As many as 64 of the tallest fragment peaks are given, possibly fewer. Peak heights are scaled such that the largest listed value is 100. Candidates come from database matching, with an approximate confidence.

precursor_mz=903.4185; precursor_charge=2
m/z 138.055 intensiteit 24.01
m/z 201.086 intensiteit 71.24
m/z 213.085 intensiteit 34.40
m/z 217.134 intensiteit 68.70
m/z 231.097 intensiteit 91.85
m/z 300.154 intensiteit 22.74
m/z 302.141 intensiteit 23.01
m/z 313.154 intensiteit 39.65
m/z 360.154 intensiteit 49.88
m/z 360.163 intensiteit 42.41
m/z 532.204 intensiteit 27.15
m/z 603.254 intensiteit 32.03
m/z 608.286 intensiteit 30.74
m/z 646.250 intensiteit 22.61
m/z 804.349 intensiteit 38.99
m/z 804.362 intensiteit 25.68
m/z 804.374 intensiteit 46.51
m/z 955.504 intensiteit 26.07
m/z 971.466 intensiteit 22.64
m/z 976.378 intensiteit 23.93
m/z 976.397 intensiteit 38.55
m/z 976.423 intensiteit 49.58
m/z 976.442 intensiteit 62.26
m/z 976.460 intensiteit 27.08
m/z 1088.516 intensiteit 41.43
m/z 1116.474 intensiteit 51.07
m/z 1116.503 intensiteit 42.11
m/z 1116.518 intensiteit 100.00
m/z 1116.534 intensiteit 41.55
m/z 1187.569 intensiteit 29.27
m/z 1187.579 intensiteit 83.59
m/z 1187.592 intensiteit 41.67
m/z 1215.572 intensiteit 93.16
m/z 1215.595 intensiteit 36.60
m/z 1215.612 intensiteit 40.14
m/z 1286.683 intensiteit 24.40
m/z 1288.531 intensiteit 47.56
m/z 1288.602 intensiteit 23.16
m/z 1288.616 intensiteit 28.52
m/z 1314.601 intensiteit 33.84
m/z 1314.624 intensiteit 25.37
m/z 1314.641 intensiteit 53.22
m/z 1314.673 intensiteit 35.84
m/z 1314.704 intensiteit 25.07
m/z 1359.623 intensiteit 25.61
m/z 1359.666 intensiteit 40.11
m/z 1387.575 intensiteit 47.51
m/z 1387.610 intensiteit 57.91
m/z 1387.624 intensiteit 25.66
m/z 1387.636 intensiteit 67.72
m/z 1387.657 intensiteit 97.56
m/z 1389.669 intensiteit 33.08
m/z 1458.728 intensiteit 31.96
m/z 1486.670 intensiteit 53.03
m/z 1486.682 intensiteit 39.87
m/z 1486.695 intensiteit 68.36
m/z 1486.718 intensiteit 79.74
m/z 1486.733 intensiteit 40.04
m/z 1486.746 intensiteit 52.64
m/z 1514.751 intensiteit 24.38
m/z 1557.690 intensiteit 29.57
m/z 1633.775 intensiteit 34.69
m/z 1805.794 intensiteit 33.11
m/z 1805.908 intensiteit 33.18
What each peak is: y13 at 1389.669; y15 at 1633.775; b5 at 532.204; b6 at 646.250; b9 at 976.423; b12 at 1288.531; b13 at 1387.624; b14 at 1486.695; y2-H2O at 231.097; a13 at 1359.623
Candidates:
  GDPFDNSSRPSQVVAET 90%
Mass error: -0.2 ppm | Explained intensity: 15% | Bond coverage: 8 of 16 | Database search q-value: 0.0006 | From protein: Elongation factor 2 (EEF2, P13639) | Residues: 822-838 | Species: Homo sapiens | Neutral mass: 1804.822 Da | Stretches of unproven order: G1-D2, P3-F4, S7-R9, P10-Q12, A15-T17

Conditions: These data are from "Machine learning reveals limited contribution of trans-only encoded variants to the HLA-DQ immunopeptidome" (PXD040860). Species sampled: Homo sapiens. Experimental condition: run type: fraction series; strain: IHW09090; material: HLA-homozygous B lymphoblastoid cells; medium: RPMI with 15% fetal bovine serum and sodium pyruvate; extract: HLA-DQ-bound peptides (SPVL3 antibody affinity eluate); fraction: RP-HPLC fraction 19. Take into account that no protease digestion was applied to these peptides. Measurements were performed with TripleTOF 5600 as the instrument.